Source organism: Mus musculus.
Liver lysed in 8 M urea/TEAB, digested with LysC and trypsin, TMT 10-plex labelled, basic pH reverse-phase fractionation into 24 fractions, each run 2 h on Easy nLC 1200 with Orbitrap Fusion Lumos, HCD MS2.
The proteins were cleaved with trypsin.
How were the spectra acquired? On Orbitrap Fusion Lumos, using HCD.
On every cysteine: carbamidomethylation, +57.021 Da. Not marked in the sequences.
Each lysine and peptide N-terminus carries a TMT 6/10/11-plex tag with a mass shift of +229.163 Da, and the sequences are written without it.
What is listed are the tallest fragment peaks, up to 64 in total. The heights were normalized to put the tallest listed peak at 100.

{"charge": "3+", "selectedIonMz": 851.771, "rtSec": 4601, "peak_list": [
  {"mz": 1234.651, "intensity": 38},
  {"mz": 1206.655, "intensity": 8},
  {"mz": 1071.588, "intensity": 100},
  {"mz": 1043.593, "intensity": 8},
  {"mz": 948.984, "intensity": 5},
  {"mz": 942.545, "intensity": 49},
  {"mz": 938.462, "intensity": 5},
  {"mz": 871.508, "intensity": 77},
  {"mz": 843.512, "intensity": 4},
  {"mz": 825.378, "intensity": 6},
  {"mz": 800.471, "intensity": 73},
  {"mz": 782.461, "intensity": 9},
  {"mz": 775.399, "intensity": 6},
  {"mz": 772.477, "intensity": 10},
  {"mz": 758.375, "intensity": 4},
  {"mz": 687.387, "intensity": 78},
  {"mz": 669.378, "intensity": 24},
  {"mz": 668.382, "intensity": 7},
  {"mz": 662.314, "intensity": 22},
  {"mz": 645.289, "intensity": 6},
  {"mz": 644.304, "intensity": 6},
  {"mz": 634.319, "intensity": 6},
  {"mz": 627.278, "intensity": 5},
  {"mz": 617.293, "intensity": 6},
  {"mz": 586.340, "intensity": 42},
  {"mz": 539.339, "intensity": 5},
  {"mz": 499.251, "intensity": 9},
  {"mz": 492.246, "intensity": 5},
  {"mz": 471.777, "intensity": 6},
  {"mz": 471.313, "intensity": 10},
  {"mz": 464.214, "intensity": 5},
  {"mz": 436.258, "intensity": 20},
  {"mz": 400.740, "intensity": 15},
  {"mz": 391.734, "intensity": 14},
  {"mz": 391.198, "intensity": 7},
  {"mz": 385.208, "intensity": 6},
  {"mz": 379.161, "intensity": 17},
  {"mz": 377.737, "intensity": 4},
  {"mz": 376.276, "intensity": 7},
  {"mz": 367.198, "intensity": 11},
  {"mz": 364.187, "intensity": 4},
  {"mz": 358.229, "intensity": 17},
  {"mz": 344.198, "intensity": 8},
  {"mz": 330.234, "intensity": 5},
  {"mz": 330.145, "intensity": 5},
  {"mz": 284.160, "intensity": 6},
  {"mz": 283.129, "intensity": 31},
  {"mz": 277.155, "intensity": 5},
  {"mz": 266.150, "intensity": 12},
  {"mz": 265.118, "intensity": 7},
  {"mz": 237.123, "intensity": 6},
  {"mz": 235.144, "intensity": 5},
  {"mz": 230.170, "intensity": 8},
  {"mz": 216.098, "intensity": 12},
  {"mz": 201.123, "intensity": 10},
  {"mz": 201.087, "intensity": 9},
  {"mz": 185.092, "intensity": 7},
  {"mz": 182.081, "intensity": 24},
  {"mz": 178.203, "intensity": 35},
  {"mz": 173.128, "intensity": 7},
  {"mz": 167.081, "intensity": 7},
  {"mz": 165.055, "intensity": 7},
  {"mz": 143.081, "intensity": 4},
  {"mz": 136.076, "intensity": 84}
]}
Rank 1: QIDTLAAEYPSVTNYLYVTY
Probability: 99%
Molecular formula: C116[13C]4H178N23[15N]O37
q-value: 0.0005
Species: Mus musculus
Fragment ions: 182.08 = y(1), 283.13 = y(2), 358.23 = b(1), 471.31 = b(2), 586.34 = b(3), 687.39 = b(4), 800.47 = b(5), 871.51 = b(6), 942.55 = b(7), 1071.59 = b(8), 1234.65 = b(9), 265.12 = y(2)-H2O, 364.19 = y(3)-H2O, 669.38 = b(4)-H2O, 782.46 = b(5)-H2O, 330.23 = a(1), 772.48 = a(5), 843.51 = a(6), 1043.59 = a(8), 1206.66 = a(9), 143.08 = internal-AA, 167.08 = internal-PS-H2O, 173.13 = internal-VT-CO, 185.09 = internal-PS, 201.09 = internal-AE, 201.12 = internal-VT, 216.10 = internal-TN, 266.15 = internal-PSV-H2O, 277.16 = internal-YL, 284.16 = internal-PSV, 379.16 = internal-TNY, 385.21 = internal-LAAE, 391.20 = internal-NYL, 492.25 = internal-TNYL, 499.25 = internal-PSVTN, 662.31 = internal-PSVTNY, 136.08 = immonium Y, 230.17 = tag ion